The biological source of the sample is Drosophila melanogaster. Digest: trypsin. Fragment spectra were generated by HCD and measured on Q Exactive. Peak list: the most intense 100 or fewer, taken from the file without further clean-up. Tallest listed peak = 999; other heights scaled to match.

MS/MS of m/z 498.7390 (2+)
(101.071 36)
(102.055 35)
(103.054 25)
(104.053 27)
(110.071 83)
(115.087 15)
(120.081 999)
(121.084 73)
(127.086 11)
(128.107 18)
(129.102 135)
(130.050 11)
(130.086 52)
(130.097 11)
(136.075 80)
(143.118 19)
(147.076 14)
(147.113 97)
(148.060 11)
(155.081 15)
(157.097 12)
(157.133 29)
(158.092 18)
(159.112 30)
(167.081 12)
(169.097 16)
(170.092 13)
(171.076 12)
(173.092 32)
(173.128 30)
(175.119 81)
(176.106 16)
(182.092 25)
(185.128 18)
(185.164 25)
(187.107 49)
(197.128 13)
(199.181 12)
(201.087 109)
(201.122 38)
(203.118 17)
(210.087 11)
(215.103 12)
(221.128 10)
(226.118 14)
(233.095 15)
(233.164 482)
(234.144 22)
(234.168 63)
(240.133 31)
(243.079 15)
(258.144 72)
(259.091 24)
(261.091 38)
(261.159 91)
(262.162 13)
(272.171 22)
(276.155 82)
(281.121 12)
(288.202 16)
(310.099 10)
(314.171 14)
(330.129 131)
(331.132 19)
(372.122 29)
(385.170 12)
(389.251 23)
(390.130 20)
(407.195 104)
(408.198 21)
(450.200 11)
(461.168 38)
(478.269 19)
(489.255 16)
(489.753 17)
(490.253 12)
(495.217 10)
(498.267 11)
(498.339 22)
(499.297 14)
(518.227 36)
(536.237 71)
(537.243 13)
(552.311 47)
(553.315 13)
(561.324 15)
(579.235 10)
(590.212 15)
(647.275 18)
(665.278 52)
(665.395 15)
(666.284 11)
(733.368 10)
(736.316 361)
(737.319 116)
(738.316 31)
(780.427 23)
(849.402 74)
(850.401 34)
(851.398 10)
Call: FLAEEMEK (firm, 99%)
Chemical formula: C44H69N9O15S; Calculated mass: 995.4634 Da; Error: +0.1 ppm; Explained intensity: 75%; Bonds covered: 7 of 7; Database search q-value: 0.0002; Observed mass: 995.463 Da; Stretches of unproven order: none
Assigned peaks:
ion	m/z
Imm-F	120.08
a2	233.16
y6	736.32
y1-H2O	129.10
int AEE	330.13
y6+i	737.32
int AE	201.09
y3	407.20
y1	147.11
b2	261.16
y2	276.16
y7	849.40
Imm-F+i	121.08
y2-H2O	258.14
y4	536.24
a2+i	234.17
y1-NH3	130.09
y5	665.28
int EM	261.09
int AEEM	461.17
y4-H2O	518.23
Imm-E	102.06
y7+i	850.40
int AE-CO	173.09
y6+2i	738.32
int LA-CO	157.13
int EEM-H2O	372.12
Imm-M	104.05
int EE	259.09
y3+i	408.20
int EEM	390.13
int AEE+i	331.13
y5-H2O	647.28
int LA	185.13
int EM-H2O	243.08
int EM-CO	233.10
int LAE	314.17
b2+i	262.16
y4+i	537.24
y5+i	666.28
y7+2i	851.40